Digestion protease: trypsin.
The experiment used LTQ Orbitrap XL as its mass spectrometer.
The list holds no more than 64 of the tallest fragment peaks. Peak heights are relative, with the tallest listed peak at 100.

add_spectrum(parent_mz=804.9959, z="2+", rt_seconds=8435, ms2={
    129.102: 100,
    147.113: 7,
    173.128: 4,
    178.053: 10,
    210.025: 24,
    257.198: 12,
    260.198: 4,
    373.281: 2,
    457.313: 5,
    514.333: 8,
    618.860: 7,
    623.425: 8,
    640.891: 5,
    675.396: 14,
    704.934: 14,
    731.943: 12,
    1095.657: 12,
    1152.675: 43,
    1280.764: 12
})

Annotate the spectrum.
y1 = 147.113; y2 = 260.198; y3 = 373.281; y5 = 623.425; y9 = 1095.657; y10 = 1152.675; y11 = 1280.764; y11(2+) = 640.891; y12(2+) = 704.934; b4 = 457.313; b5 = 514.333; b11(2+) = 618.860; b12(2+) = 675.396; b13(2+) = 731.943; y1-18 = 129.102; a2 = 173.128; int(KK) = 257.198

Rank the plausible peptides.
SLKKGPFIDLHLLK
How sure: confident
Other contenders: -

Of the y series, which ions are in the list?
y1, y2, y3, y5, y9, y10, y11 and y12.